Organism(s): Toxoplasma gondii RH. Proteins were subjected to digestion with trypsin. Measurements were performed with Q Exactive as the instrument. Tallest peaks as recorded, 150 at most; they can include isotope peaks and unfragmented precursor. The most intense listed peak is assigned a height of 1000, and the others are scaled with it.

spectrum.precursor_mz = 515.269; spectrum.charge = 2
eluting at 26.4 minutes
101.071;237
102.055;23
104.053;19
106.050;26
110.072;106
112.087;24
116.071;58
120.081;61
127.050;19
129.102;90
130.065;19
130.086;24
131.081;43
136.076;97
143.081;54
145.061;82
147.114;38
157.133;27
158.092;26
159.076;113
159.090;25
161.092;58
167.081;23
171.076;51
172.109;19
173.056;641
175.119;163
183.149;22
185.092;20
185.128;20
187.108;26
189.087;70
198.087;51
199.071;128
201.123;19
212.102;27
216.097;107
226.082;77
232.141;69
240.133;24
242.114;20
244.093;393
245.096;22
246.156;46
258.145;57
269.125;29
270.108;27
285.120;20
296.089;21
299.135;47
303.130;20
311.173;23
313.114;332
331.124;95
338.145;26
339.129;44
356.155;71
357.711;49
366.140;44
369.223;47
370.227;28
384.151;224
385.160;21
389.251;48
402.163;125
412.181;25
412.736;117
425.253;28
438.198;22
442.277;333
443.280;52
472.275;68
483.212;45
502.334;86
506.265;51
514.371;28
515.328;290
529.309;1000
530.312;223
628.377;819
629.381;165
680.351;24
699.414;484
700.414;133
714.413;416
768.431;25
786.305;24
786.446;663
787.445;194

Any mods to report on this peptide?
Modifications to report: none.

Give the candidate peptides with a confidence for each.
DGASAVSPIGR
Posterior probability: 99%
Other contenders: none

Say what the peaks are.
175.12  y1
232.14  y2
442.28  y4
529.31  y5
628.38  y6
699.41  y7
786.45  y8
173.06  b2
244.09  b3
331.12  b4
402.16  b5
158.09  y1-NH3
425.25  y4-NH3
768.43  y8-H2O
226.08  b3-H2O
313.11  b4-H2O
384.15  b5-H2O
145.06  a2
216.10  a3
303.13  a4
506.27  prec-H2O^2
131.08  int AS-CO
159.08  int AS
167.08  int SP-H2O
185.09  int SP
187.11  int VS
240.13  int SAV-H2O
258.15  int SAV
112.09  imm(R-NH3)
245.10  b3 13C
443.28  y4 13C
530.31  y5 13C
629.38  y6 13C
700.41  y7 13C
787.45  y8 13C

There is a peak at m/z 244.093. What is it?
The peak at m/z 244.093 comes from b3, that is, the first 3 residues (DGA), charge 1+.

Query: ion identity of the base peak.
mz=529.309; ion=y5; description=the last 5 residues (SPIGR), charge 1+

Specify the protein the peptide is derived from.
Rhoptry protein ROP8 (TGVEG_363030, V5B6B7), residues 460 to 470 (other genes whose proteins hold it: 1).